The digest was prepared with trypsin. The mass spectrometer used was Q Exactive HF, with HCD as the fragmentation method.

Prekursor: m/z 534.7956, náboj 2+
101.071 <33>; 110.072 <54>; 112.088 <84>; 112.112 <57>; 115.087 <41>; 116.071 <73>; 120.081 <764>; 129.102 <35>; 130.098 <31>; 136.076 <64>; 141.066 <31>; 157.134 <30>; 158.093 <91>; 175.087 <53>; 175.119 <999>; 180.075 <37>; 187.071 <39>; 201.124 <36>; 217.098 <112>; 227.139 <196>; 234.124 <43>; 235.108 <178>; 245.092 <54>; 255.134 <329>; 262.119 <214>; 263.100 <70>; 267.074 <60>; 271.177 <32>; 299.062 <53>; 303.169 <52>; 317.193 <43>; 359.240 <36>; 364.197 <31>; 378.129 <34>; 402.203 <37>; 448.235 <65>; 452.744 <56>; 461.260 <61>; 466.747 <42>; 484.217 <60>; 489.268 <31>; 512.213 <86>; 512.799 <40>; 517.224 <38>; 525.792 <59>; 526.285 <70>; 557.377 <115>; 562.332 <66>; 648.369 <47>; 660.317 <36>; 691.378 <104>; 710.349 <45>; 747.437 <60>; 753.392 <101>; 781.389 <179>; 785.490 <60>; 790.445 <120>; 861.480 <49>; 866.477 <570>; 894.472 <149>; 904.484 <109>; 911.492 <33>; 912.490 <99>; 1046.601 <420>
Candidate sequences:
1. FNVEVVAIR plus a sodium ion in place of a proton (+21.982 Da), site not determined - good
Measured neutral mass: 1067.577 Da
Ion assignments:
mz,ion
112.09,Imm-R-NH3
120.08,Imm-F
158.09,y1-NH3
175.12,y1
234.12,a2
245.09,b2-NH3
262.12,b2
271.18,y2-NH3
359.24,y3
452.74,y8-NH3^2
461.26,y8^2
484.22,a4
512.21,b4
525.79,precursor-H2O^2
526.29,precursor-NH3^2
557.38,y5
691.38,y6-NH3
710.35,b6
753.39,a7
781.39,b7
790.45,y7-NH3
866.48,a8
894.47,b8
904.48,y8-NH3